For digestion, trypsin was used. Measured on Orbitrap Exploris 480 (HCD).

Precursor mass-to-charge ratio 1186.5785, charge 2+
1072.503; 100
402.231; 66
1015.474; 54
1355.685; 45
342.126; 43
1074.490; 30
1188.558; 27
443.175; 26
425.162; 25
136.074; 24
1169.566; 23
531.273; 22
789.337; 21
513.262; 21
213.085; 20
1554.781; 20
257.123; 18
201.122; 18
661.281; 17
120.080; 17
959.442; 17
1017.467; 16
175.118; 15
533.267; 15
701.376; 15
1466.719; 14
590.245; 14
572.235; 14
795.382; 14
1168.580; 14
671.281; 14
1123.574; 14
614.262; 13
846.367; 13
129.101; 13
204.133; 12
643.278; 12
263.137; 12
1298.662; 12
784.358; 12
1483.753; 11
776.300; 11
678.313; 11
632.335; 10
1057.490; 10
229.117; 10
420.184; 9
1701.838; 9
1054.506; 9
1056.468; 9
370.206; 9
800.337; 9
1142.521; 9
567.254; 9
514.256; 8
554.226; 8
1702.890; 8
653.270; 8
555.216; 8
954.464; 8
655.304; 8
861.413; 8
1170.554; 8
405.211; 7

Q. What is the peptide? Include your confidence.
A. DIPDETFAQGILGPGC[Carbamidomethyl]GIEPTGK
Chance of being right: 0.99

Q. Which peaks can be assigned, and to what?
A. y2 at 204.133, y4 at 402.231, y5 at 531.273, y7 at 701.376, y8 at 861.413, y10 at 1015.474, y11 at 1072.503, y13 at 1298.662, y14 at 1355.685, y15 at 1483.753, y16 at 1554.781, y17 at 1701.838, b2 at 229.117, b6 at 671.281, y1-H2O at 129.101, y5-H2O at 513.262, y5-NH3 at 514.256, y11-H2O at 1054.506, y15-NH3 at 1466.719, b6-H2O at 653.270, b7-H2O at 800.337, b10-H2O at 1056.468, a2 at 201.122, int PD at 213.085, int AQG at 257.123, int PDE at 342.126, int AQGI at 370.206, int PDET at 443.175, int PDETF at 590.245, int PDETFA at 661.281, imm F at 120.080

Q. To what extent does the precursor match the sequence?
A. Calculation gives m/z 1186.5756, hence an error of +2.5 ppm.

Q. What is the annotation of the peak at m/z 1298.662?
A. m/z 1298.662 is assigned as y13, that is, the last 13 residues (ILGPGCGIEPTGK), charge 1+.

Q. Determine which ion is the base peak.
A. m/z 1072.503 is due to y11, that is, the last 11 residues (GPGCGIEPTGK), charge 1+.